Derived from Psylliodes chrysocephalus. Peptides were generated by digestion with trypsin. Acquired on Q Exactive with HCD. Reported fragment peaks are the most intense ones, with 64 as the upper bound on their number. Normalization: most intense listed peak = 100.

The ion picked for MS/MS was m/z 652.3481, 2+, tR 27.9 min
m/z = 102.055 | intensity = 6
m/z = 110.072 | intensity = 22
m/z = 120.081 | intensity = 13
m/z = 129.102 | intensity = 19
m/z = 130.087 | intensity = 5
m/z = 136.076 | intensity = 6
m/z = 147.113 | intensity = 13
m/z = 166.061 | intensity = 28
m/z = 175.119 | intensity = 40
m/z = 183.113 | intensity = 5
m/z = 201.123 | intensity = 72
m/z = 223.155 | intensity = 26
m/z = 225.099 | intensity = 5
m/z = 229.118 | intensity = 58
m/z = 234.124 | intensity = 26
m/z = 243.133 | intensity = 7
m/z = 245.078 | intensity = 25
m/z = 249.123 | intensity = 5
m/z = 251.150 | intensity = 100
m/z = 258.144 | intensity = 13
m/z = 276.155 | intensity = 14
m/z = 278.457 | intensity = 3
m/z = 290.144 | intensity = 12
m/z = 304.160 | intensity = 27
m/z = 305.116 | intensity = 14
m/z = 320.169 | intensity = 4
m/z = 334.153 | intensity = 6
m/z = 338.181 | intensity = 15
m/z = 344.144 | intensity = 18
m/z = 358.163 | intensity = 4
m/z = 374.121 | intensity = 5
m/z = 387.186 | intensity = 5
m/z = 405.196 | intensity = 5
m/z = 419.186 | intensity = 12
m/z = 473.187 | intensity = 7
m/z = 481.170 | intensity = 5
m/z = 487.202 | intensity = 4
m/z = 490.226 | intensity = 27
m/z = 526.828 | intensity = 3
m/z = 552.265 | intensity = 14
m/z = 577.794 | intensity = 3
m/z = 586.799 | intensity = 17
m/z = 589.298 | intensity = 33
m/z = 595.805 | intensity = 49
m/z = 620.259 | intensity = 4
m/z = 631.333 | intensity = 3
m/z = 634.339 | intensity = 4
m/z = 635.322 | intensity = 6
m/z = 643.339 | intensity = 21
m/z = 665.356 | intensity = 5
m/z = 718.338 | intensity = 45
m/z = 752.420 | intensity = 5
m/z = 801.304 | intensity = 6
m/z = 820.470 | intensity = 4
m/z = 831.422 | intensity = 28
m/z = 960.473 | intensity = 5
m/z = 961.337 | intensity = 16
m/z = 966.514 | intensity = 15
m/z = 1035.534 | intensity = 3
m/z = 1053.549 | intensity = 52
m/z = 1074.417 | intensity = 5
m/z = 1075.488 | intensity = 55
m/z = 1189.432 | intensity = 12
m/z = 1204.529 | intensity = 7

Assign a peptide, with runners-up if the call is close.
  LHSTSILFEEK (prob. 99%)

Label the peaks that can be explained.
102.055 [imm E], 110.072 [imm H], 120.081 [imm F], 129.102 [y1-H2O], 130.087 [y1-NH3], 147.113 [y1], 223.155 [a2], 251.150 [b2], 258.144 [y2-H2O], 276.155 [y2], 320.169 [b3-H2O], 338.181 [b3], 387.186 [y3-H2O], 405.196 [y3], 552.265 [y4], 586.799 [y10-H2O++], 595.805 [y10++], 643.339 [parent-H2O++], 665.356 [y5], 966.514 [y8], 1035.534 [y9-H2O], 1053.549 [y9]